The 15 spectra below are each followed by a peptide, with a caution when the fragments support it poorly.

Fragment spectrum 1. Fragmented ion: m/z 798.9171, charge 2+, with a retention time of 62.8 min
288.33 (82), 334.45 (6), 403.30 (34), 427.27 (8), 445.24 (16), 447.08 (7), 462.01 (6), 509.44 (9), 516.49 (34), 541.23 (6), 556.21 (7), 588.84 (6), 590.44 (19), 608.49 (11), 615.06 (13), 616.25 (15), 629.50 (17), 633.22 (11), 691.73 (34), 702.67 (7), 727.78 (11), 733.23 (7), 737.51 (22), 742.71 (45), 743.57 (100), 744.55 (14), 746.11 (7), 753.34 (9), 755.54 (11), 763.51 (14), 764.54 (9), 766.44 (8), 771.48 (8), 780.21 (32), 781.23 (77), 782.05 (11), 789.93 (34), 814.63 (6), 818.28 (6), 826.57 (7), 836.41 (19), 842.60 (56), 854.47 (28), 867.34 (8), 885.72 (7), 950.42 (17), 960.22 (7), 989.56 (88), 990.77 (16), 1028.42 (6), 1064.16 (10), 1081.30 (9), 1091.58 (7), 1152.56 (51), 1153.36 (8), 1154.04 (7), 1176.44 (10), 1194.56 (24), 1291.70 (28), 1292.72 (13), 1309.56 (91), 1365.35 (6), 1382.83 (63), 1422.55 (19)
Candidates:
#1 LTN[+0.9840]DYFVNLLDIR [0.95]
Mods: deamidation on N3
Order not shown by the fragments: N3-D4
Fragment matches: 288.33 -> y2+ | 403.30 -> y3+ | 427.27 -> b4-H2O+ | 445.24 -> b4+ | 516.49 -> y4+ | 590.44 -> b5-H2O+ | 608.49 -> b5+ | 629.50 -> y5+ | 691.73 -> y11++ | 737.51 -> b6-H2O+ | 742.71 -> y12++ | 743.57 -> y6+ | 744.55 -> y6+ isotope | 755.54 -> b6+ | 789.93 -> precursor-H2O++ | 826.57 -> a7+ | 836.41 -> b7-H2O+ | 842.60 -> y7+ | 854.47 -> b7+ | 950.42 -> b8-H2O+ | 989.56 -> y8+ | 1152.56 -> y9+ | 1153.36 -> y9+ isotope | 1194.56 -> b10+ | 1291.70 -> b11-H2O+ | 1309.56 -> b11+ | 1382.83 -> y11+ | 1422.55 -> b12+

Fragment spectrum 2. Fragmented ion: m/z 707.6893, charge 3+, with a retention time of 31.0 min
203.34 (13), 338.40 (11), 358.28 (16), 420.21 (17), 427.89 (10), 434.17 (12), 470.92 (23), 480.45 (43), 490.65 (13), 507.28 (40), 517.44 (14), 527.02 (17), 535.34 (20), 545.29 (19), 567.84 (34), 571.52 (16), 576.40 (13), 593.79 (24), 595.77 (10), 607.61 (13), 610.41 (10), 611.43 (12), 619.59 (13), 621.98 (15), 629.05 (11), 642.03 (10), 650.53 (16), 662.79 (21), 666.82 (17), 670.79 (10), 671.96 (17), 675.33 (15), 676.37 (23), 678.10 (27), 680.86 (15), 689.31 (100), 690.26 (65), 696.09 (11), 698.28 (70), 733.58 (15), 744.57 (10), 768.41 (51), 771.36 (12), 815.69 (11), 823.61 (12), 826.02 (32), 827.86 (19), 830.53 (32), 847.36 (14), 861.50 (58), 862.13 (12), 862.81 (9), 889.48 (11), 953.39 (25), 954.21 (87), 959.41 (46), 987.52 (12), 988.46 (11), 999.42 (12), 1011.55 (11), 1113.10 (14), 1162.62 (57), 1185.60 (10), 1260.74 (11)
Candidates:
#1 TLNAADVGEKYPQ[+0.9840]TPM[+15.9949]QIK [0.85]
#2 TLNAADVGEKYPQTPM[+15.9949]Q[+0.9840]IK [0.10]
Same sequence; the site is what is uncertain.
Mods: deamidation on Q13 and oxidation on M16
Order not shown by the fragments: T1-L2, N3-A4, V7-K10, P12-Q13, T14-P15, M16-K19
Fragment matches, taking the likeliest candidate: 480.45 -> y8++ | 535.34 -> y4+ | 733.58 -> y6+ | 768.41 -> y13++ | 826.02 -> y14++ | 861.50 -> y15++ | 954.21 -> y17++ | 959.41 -> y8+ | 999.42 -> b10+ | 1162.62 -> b11+

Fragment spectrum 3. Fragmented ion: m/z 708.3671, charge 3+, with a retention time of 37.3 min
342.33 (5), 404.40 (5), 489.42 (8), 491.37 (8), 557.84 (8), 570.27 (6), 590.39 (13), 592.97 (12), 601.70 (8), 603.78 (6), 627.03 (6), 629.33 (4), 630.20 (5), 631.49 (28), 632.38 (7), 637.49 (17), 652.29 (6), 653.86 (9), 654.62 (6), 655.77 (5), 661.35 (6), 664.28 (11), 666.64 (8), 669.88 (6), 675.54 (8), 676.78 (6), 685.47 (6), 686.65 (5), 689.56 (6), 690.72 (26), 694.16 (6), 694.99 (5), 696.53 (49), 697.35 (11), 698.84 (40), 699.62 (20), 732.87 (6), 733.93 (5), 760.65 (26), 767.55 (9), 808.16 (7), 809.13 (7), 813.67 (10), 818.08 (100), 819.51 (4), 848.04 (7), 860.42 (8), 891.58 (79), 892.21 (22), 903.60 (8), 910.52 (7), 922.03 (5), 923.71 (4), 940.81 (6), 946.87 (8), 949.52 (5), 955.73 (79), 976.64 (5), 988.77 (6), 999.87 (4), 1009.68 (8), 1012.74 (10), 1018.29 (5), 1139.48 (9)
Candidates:
#1 VNQFN[+0.9840]GRPVTSGFQVSGSIK [0.85]
#2 none of these [0.15]
Mods: deamidation on N5
Order not shown by the fragments: P8-T10, S11-Q14, G17-K20
Fragment matches: 342.33 -> b3+ | 404.40 -> y4+ | 489.42 -> b4+ | 491.37 -> y5+ | 557.84 -> b10++ | 590.39 -> y6+ | 637.49 -> y18+++ | 653.86 -> y13++ | 661.35 -> b6+ | 675.54 -> y19+++ | 760.65 -> y15++ | 767.55 -> b14++ | 818.08 -> y16++ | 891.58 -> y17++ | 955.73 -> y18++ | 1009.68 -> y10+ | 1012.74 -> y19++

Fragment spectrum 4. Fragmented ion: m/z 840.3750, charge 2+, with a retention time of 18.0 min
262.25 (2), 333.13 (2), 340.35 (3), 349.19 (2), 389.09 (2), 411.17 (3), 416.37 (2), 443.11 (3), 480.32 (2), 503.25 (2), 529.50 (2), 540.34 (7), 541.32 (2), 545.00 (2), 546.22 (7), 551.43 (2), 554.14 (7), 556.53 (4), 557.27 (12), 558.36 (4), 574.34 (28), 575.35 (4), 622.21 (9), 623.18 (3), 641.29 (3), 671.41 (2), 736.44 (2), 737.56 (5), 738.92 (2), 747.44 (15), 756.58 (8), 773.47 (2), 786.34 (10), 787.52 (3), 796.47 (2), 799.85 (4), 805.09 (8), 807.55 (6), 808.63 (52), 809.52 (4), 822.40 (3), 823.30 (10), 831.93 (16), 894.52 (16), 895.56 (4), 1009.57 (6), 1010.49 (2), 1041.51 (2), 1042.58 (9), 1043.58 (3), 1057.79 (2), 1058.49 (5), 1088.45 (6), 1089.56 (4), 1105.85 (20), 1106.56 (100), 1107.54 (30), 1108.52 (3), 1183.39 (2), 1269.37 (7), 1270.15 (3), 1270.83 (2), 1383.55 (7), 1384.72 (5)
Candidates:
#1 APQNYPN[+0.9840]SANAAM[+15.9949]ASR [0.95]
Mods: deamidation on N7 and oxidation on M13
Species: Verticillium longisporum
Order not shown by the fragments: S15-R16
Fragment matches: 262.25 -> y2+ | 333.13 -> y3+ | 411.17 -> b4+ | 480.32 -> y4+ | 546.22 -> a5+ | 557.27 -> b5-NH3+ | 558.36 -> b5-NH3+ isotope | 574.34 -> b5+ | 575.35 -> b5+ isotope | 622.21 -> y6+ | 623.18 -> y6+ isotope | 671.41 -> b6+ | 736.44 -> y7+ | 747.44 -> y14-H2O++ | 756.58 -> y14++ | 786.34 -> b7+ | 787.52 -> b7+ isotope | 805.09 -> y15++ | 807.55 -> y8+ | 894.52 -> y9+ | 895.56 -> y9+ isotope | 1009.57 -> y10+ | 1010.49 -> y10+ isotope | 1041.51 -> b10-NH3+ | 1058.49 -> b10+ | 1088.45 -> y11-H2O+ | 1106.56 -> y11+ | 1107.54 -> y11+ isotope | 1383.55 -> y13+ | 1384.72 -> y13+ isotope

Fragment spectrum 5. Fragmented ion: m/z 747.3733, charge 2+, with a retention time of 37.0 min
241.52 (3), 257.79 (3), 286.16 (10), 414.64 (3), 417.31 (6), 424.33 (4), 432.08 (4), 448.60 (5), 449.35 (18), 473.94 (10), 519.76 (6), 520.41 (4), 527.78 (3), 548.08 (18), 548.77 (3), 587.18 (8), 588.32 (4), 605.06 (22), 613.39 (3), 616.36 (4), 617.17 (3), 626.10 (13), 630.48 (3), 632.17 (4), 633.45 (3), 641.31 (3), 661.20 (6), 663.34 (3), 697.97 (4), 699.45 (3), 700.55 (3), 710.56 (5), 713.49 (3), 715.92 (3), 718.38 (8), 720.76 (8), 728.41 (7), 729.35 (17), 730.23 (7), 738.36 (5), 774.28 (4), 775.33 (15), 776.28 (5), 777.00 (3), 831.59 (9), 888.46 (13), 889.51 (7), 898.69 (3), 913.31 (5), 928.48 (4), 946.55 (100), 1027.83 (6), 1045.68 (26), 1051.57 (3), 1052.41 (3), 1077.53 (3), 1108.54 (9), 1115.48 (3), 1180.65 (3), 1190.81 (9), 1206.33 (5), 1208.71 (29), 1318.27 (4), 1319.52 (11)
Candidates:
#1 VWYVN[+0.9840]GTQQEIR [0.98]
Mods: deamidation on N5
Order not shown by the fragments: G6-Q9, E10-I11
Fragment matches: 286.16 -> b2+ | 417.31 -> y3+ | 449.35 -> b3+ | 473.94 -> y8++ | 520.41 -> a4+ | 605.06 -> y10++ | 663.34 -> b5+ | 697.97 -> y11++ | 831.59 -> y7+ | 928.48 -> y8-H2O+ | 946.55 -> y8+ | 1045.68 -> y9+ | 1077.53 -> b9+ | 1190.81 -> y10-H2O+ | 1208.71 -> y10+ | 1319.52 -> b11+

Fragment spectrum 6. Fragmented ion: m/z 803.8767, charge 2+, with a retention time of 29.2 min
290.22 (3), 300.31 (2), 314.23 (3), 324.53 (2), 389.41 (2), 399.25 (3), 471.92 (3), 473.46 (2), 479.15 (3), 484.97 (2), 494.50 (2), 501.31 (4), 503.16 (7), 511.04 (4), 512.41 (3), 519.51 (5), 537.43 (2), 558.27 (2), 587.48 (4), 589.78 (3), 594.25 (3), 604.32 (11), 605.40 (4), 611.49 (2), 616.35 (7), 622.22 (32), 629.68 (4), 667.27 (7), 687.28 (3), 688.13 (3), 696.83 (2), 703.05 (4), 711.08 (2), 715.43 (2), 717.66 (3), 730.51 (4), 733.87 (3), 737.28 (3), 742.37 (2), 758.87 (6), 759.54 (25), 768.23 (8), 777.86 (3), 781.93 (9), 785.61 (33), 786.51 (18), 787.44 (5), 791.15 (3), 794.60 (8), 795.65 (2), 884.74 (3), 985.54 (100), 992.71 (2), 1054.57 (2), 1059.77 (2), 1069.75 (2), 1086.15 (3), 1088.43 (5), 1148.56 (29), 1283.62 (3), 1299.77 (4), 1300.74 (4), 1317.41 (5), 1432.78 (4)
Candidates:
#1 N[+0.9840]SAGQYPTGNINVDR [0.90]
Mods: deamidation on N1
Species: Verticillium longisporum
Order not shown by the fragments: N1-Q5, P7-G9, N12-V13
Fragment matches: 290.22 -> y2+ | 314.23 -> b4-NH3+ | 503.16 -> y4+ | 594.25 -> a6+ | 604.32 -> b6-H2O+ | 605.40 -> b6-H2O+ isotope | 616.35 -> y5+ | 622.22 -> b6+ | 730.51 -> y6+ | 985.54 -> y9+ | 1148.56 -> y10+ | 1432.78 -> b14+

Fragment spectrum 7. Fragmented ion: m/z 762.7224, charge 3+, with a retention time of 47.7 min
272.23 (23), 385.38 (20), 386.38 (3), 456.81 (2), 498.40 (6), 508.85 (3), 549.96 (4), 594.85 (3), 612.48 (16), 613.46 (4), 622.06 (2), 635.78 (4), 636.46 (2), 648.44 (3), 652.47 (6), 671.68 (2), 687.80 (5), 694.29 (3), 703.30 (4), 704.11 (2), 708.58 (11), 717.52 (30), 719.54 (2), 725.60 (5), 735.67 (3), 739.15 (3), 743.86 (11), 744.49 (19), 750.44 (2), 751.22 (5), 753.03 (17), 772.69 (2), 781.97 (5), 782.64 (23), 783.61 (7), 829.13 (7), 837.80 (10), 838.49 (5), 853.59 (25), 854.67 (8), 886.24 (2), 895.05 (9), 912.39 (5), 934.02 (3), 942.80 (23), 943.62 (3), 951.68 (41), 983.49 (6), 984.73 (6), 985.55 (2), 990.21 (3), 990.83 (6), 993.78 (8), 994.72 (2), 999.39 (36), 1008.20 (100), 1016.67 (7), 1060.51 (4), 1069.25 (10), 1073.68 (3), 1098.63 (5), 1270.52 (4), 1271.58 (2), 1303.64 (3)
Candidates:
#1 YHPLTSNVADN[+0.9840]GYAGLNIIPR [0.98]
Mods: deamidation on N11
Order not shown by the fragments: Y1-H2, P3-V8, P20-R21
Fragment matches: 272.23 -> y2+ | 385.38 -> y3+ | 386.38 -> y3+ isotope | 456.81 -> b8++ | 498.40 -> y4+ | 508.85 -> y9++ | 549.96 -> b10++ | 594.85 -> y11++ | 612.48 -> y5+ | 613.46 -> y5+ isotope | 635.78 -> b12++ | 652.47 -> y12++ | 717.52 -> b13++ | 725.60 -> y6+ | 743.86 -> b14-H2O++ | 753.03 -> b14++ | 782.64 -> y7+ | 783.61 -> y7+ isotope | 837.80 -> b16++ or y16++ | 853.59 -> y8+ | 854.67 -> y8+ isotope | 895.05 -> b17++ | 942.80 -> b18-H2O++ | 951.68 -> b18++ | 983.49 -> b9+ | 993.78 -> y19++ | 999.39 -> b19-H2O++ | 1008.20 -> b19++ | 1016.67 -> y9+ | 1073.68 -> y10+ | 1098.63 -> b10+ | 1303.64 -> y12+

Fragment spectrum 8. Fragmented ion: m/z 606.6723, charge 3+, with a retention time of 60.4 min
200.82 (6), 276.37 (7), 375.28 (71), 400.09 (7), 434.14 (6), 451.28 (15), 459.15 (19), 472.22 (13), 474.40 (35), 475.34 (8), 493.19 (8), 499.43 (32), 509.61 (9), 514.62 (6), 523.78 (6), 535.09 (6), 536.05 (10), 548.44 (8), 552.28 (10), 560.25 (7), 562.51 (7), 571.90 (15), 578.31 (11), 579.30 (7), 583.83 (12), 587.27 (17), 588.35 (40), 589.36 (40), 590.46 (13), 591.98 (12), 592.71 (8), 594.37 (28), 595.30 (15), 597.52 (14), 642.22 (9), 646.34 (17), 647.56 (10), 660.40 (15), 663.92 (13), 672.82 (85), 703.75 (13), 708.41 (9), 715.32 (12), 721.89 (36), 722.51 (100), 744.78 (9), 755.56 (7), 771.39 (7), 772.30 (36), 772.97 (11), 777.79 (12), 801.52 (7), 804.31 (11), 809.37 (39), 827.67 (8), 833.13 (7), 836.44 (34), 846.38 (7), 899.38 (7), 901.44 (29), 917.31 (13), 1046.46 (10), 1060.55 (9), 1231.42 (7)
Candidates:
#1 TVAQVFTGIEGQLVDLK [0.99]
Mods: none
Termini: one end was not made by the enzyme
Order not shown by the fragments: T1-V2, A3-Q4, T7-G8, D15-L16
Fragment matches: 375.28 -> y3+ | 400.09 -> b4+ | 451.28 -> y8++ | 459.15 -> b9++ | 474.40 -> y4+ | 475.34 -> y4+ isotope | 499.43 -> b5+ | 523.78 -> b10++ | 552.28 -> b11++ | 587.27 -> y5+ | 646.34 -> b6+ | 660.40 -> y12++ | 663.92 -> b13-H2O++ | 672.82 -> b13++ | 715.32 -> y6+ | 722.51 -> b14++ | 772.30 -> y7+ | 804.31 -> b8+ | 809.37 -> y15++ | 827.67 -> b16-H2O++ | 836.44 -> b16++ | 899.38 -> b9-H2O+ | 901.44 -> y8+ | 917.31 -> b9+ | 1046.46 -> b10+ | 1231.42 -> b12+

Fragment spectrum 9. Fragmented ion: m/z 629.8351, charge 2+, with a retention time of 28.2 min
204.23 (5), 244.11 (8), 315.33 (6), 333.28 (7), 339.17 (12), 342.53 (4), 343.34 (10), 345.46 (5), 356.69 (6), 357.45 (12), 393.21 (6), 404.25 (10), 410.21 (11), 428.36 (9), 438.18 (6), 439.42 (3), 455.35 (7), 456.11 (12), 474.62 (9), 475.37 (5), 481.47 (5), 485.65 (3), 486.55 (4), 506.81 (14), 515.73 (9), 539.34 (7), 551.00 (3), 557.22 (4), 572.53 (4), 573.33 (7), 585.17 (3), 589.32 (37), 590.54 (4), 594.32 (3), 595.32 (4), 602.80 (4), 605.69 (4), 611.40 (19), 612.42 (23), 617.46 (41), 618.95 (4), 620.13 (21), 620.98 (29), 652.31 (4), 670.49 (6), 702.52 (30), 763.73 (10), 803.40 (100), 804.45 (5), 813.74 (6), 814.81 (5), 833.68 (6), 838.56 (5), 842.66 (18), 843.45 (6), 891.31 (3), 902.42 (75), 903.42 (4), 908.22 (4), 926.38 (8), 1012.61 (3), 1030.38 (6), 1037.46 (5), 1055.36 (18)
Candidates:
#1 LN[+0.9840]QVTLNAAEGK [0.98]
Mods: deamidation on N2
Order not shown by the fragments: N7-A8, G11-K12
Fragment matches: 204.23 -> y2+ | 333.28 -> y3+ | 339.17 -> b3-H2O+ | 404.25 -> y4+ | 428.36 -> a4+ | 438.18 -> b4-H2O+ | 456.11 -> b4+ | 506.81 -> y10-H2O++ | 515.73 -> y10++ | 539.34 -> b5-H2O+ | 557.22 -> b5+ | 573.33 -> y11++ | 589.32 -> y6+ | 620.98 -> precursor-H2O++ | 652.31 -> b6-H2O+ | 670.49 -> b6+ | 702.52 -> y7+ | 803.40 -> y8+ | 804.45 -> y8+ isotope | 902.42 -> y9+ | 903.42 -> y9+ isotope | 926.38 -> b9+ | 1012.61 -> y10-H2O+ | 1030.38 -> y10+ | 1037.46 -> b10-H2O+ | 1055.36 -> b10+

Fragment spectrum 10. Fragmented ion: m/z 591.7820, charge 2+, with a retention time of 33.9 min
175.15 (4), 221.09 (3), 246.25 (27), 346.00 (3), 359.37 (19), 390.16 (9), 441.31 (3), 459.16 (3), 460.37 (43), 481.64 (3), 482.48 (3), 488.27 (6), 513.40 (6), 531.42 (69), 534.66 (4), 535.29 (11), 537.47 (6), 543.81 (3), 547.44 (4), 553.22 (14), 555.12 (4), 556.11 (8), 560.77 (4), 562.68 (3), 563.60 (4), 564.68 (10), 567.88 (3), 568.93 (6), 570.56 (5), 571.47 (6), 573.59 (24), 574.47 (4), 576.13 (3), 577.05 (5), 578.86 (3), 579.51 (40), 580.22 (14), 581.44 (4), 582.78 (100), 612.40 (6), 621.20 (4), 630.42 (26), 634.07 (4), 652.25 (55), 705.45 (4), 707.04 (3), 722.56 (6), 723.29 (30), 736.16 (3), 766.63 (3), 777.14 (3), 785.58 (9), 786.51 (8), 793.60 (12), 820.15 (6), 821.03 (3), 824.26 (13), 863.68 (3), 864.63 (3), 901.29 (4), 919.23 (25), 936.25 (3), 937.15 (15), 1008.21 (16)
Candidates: unidentified

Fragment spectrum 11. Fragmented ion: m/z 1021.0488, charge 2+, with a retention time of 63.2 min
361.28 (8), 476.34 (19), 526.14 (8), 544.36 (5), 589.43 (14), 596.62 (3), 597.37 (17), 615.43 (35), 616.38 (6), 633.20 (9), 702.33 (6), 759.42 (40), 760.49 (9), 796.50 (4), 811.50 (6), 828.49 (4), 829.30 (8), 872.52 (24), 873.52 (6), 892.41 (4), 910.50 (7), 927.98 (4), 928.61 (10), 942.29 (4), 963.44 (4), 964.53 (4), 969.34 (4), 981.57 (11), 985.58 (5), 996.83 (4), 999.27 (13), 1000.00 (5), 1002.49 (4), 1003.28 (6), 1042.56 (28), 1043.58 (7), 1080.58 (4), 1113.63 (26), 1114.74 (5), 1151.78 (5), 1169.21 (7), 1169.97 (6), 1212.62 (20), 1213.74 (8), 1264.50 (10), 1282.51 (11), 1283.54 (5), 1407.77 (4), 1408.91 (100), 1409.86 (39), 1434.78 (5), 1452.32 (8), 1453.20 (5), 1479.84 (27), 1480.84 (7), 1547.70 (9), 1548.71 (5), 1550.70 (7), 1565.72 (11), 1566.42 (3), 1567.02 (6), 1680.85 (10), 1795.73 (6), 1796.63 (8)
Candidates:
#1 TGGTSSAAPVVAGIIGLLN[+0.9840]DAR [0.98]
Mods: deamidation on N19
Order not shown by the fragments: T1-G2, G3-S6, P9-V10, G16-L17, A21-R22
Fragment matches: 361.28 -> y3+ | 476.34 -> y4+ | 544.36 -> b7-H2O+ | 589.43 -> y5+ | 615.43 -> b8-H2O+ | 616.38 -> b8-H2O+ isotope | 633.20 -> b8+ | 759.42 -> y7+ | 760.49 -> y7+ isotope | 811.50 -> b10-H2O+ | 829.30 -> b10+ | 872.52 -> y8+ | 873.52 -> y8+ isotope | 910.50 -> b11-H2O+ | 928.61 -> b11+ | 942.29 -> y20++ | 981.57 -> b12-H2O+ | 985.58 -> y9+ | 999.27 -> b12+ | 1042.56 -> y10+ | 1043.58 -> y10+ isotope | 1113.63 -> y11+ | 1114.74 -> y11+ isotope | 1151.78 -> b14-H2O+ | 1212.62 -> y12+ | 1213.74 -> y12+ isotope | 1264.50 -> b15-H2O+ | 1282.51 -> b15+ | 1283.54 -> b15+ isotope | 1408.91 -> y14+ | 1409.86 -> y14+ isotope | 1434.78 -> b17-H2O+ | 1479.84 -> y15+ | 1480.84 -> y15+ isotope | 1547.70 -> b18-H2O+ | 1548.71 -> b18-H2O+ isotope | 1550.70 -> y16+ | 1565.72 -> b18+ | 1680.85 -> b19+ | 1795.73 -> b20+

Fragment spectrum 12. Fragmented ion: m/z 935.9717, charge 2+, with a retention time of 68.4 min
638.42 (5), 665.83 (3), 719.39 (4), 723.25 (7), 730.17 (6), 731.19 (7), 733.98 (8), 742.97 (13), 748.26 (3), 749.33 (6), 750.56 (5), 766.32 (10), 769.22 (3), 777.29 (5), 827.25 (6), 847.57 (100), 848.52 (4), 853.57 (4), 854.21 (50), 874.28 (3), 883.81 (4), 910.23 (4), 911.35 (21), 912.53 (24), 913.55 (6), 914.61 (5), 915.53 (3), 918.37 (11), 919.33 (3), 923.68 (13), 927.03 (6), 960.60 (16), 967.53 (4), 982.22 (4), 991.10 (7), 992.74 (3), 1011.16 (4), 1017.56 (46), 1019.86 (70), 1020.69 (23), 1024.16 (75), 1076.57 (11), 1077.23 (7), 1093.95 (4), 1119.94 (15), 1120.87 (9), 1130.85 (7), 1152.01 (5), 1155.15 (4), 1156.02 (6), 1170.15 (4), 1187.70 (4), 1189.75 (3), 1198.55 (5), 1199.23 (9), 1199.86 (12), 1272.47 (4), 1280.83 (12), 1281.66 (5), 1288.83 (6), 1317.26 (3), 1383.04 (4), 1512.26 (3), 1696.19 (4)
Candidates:
#1 [+27.9949]-GWDPVTGLGLPDFEALR [0.90]
Mods: formylation on the N-terminus
Order not shown by the fragments: G1-D3, P4-V5, G7-L8, P11-R17
Fragment matches: 723.25 -> b7-H2O+ | 742.97 -> y14++ | 847.57 -> y7+ | 848.52 -> y7+ isotope | 854.21 -> b8+ | 911.35 -> b9+ | 927.03 -> precursor-H2O++ | 960.60 -> y8+ | 1017.56 -> y9+ | 1187.70 -> y11+ | 1288.83 -> y12+

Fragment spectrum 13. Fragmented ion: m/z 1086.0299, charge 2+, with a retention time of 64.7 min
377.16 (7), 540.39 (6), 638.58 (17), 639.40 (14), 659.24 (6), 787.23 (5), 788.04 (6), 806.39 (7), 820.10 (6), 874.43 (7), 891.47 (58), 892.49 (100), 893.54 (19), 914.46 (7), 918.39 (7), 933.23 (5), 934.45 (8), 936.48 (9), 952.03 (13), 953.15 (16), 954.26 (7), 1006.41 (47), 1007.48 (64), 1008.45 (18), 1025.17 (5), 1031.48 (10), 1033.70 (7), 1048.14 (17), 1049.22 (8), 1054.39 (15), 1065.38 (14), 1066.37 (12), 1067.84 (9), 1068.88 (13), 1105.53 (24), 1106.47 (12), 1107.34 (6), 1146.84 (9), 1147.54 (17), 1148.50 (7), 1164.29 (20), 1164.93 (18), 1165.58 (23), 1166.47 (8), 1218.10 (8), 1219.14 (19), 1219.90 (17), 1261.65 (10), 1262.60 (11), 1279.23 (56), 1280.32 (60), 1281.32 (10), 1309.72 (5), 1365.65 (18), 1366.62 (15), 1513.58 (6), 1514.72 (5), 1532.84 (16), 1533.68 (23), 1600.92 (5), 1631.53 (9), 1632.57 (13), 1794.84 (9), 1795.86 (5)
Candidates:
#1 LDDLNSFFIVDPGVVYN[+0.9840]DK [0.95]
Mods: deamidation on N17
Species: Verticillium longisporum
Order not shown by the fragments: L1-D3, L4-N5, F7-I9, P12-V14, N17-K19
Fragment matches: 377.16 -> y3+ | 540.39 -> y4+ | 787.23 -> b7-H2O+ | 874.43 -> y8-H2O+ | 892.49 -> y8+ | 893.54 -> y8+ isotope | 914.46 -> y16++ | 934.45 -> b8-H2O+ | 1007.48 -> y9+ | 1008.45 -> y9+ isotope | 1065.38 -> b9+ | 1147.54 -> b10-NH3+ | 1148.50 -> b10-NH3+ isotope | 1261.65 -> b11-H2O+ | 1262.60 -> b11-NH3+ | 1513.58 -> y13+ | 1532.84 -> b14+ | 1600.92 -> y14+ | 1794.84 -> b16+ | 1795.86 -> b16+ isotope

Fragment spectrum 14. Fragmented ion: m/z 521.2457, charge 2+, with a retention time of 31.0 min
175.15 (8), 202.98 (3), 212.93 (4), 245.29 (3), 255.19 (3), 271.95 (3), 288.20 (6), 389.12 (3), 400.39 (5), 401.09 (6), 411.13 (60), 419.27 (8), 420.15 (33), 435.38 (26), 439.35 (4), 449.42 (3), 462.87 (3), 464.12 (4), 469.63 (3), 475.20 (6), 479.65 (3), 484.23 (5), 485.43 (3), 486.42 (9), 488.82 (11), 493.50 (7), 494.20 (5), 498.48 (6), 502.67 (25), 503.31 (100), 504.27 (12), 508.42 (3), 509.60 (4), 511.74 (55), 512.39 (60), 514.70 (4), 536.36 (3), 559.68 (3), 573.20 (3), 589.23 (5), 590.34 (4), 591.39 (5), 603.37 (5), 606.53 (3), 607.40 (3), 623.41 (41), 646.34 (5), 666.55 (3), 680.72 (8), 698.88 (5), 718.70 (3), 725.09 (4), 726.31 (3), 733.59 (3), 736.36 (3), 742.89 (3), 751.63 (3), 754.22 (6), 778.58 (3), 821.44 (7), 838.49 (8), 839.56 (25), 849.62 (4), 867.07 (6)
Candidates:
#1 DSSQ[+0.9840]TSFLR [0.95]
Mods: deamidation on Q4
Order not shown by the fragments: D1-S2, S3-Q4, T5-S6, L8-R9
Fragment matches: 202.98 -> b2+ | 288.20 -> y2+ | 401.09 -> b4-H2O+ | 419.27 -> b4+ | 420.15 -> y7++ | 435.38 -> y3+ | 512.39 -> precursor-H2O++ | 589.23 -> b6-H2O+ | 623.41 -> y5+ | 736.36 -> b7-H2O+ | 754.22 -> b7+ | 821.44 -> y7-H2O+ | 839.56 -> y7+

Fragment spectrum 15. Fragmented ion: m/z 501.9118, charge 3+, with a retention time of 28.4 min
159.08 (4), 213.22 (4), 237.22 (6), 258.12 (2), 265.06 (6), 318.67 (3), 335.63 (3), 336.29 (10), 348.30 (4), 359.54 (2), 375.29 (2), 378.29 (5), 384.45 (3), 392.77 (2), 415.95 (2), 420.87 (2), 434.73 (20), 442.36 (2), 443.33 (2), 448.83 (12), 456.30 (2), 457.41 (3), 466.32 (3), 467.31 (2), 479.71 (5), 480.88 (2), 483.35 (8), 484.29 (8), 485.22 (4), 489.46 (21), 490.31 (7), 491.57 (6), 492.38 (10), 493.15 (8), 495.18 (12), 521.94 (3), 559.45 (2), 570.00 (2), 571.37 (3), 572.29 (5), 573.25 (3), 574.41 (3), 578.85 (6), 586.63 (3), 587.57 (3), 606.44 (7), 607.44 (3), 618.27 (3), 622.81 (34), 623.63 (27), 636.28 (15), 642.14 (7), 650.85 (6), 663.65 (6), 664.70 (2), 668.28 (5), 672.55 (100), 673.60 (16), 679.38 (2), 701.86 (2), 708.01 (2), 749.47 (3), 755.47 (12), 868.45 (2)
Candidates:
#1 N[+0.9840]RDPSALLQC[+57.0215]GSGK [0.95]
Mods: deamidation on N1 and carbamidomethylation on C10
Order not shown by the fragments: N1-P4, A6-L7, Q9-C10, G11-S12, G13-K14
Fragment matches: 348.30 -> y4+ | 375.29 -> y7++ | 378.29 -> b7++ | 434.73 -> b8++ | 466.32 -> b4-H2O+ | 484.29 -> b4+ | 485.22 -> b4+ isotope | 571.37 -> b5+ | 578.85 -> b10++ | 618.27 -> y6-H2O+ | 636.28 -> y6+ | 650.85 -> b12++ | 749.47 -> y7+ | 755.47 -> b7+ | 868.45 -> b8+

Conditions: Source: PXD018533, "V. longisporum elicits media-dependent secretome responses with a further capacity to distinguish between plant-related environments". Source species: Verticillium longisporum. Recorded for this sample: strain: Vl43; material: culture supernatant (exoproteome); medium: simulated xylem medium; time: 4 days in test medium after 4 days pre-culture. The digestion used trypsin. Instrument used: LTQ Orbitrap Velos. Fragmentation used: CID. Fragment tolerance: 0.5 m/z.